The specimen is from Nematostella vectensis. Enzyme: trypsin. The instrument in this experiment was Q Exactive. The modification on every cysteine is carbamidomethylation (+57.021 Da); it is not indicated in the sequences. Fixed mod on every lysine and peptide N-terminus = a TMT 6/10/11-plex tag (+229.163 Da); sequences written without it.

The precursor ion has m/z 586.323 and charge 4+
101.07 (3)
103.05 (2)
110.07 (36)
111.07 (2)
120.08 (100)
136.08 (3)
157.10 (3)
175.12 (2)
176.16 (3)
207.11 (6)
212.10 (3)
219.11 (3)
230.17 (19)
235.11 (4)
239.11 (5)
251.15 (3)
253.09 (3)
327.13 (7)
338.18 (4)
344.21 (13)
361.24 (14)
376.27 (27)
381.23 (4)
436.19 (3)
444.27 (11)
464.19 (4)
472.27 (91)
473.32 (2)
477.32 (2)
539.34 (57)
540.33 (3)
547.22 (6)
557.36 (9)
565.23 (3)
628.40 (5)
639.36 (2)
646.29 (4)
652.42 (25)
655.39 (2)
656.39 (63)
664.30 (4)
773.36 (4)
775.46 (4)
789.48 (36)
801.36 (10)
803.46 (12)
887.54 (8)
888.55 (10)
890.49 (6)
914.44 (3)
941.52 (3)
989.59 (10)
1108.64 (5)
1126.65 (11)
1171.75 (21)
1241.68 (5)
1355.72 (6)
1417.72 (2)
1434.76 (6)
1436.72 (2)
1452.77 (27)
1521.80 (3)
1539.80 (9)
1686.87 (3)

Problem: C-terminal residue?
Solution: Lysine [K].

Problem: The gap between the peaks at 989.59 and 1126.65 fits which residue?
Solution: The separation is 137.06, consistent with histidine (H) at residue mass 137.06.

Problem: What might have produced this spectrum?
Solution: NQLAFSPNDHTVHIYK, very high, 99%

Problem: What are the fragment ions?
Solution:
- imm. Q, 101.07
- imm. H, 110.07
- imm. H iso1, 111.07
- imm. F, 120.08
- imm. Y, 136.08
- int(FS-CO), 207.11
- int(PN), 212.10
- int(AF), 219.11
- cleaved tag, 230.17
- int(FS), 235.11
- int(HT), 239.11
- int(HI), 251.15
- int(DH), 253.09
- int(PND), 327.13
- int(HTV), 338.18
- b1, 344.21
- y1, 376.27
- a2, 444.27
- int(PNDH), 464.19
- b2, 472.27
- y2, 539.34
- a3, 557.36
- int(PNDHT), 565.23
- a4, 628.40
- b4-NH3, 639.36
- y3, 652.42
- b4, 656.39
- int(PNDHTV), 664.30
- a5, 775.46
- y4, 789.48
- b5, 803.46
- y5, 888.55
- b6, 890.49
- y6, 989.59
- y7-H2O, 1108.64
- y7, 1126.65
- y8, 1241.68
- y9, 1355.72
- y10-H2O, 1434.76
- b11-H2O, 1436.72
- y10, 1452.77
- y11-H2O, 1521.80
- y11, 1539.80
- y12, 1686.87

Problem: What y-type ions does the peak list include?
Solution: y1, y2, y3, y4, y5, y6, y7, y8, y9, y10, y11 and y12.

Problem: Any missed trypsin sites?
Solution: Zero.